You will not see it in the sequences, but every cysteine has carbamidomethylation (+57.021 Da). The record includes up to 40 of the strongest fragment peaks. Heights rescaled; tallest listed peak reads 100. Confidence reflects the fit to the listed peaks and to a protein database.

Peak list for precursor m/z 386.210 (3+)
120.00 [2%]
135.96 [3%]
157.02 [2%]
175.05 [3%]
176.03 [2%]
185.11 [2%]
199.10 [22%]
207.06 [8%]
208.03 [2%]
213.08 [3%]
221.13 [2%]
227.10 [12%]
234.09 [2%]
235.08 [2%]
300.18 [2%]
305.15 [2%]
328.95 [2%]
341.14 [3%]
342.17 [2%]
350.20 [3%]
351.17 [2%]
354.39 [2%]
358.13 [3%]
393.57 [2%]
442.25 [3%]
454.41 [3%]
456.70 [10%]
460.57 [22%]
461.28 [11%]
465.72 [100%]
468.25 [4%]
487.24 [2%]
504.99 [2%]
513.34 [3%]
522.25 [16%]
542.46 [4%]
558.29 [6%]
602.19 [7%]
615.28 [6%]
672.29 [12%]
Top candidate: LLGSAICAHSK (prob. 99%)
Modifications: only the fixed ones
Formula: C49H85N15O15S
Matched intensity: 56%
Bond coverage: 4 of 10
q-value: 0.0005
Observed mass: 1155.608 Da
Peak identities: y9++ = 465.72; a2 = 199.10; y10++ = 522.25; b2 = 227.10; y9-H2O++ = 456.70; y5 = 602.19; y2 = 234.09

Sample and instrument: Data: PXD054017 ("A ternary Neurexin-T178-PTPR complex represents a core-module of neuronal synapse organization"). Organisms in this study: Mus musculus and Rattus norvegicus. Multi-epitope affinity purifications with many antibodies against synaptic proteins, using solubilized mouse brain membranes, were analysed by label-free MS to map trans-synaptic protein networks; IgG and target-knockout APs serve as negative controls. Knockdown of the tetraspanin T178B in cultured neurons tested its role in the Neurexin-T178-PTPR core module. Recorded for this sample: material: brain membrane fraction; treatment: affinity purification with anti-NRX1-3; method: Orbitrap Elite, CID top10. Protease used: trypsin. Fragment tolerance: 0.5 m/z.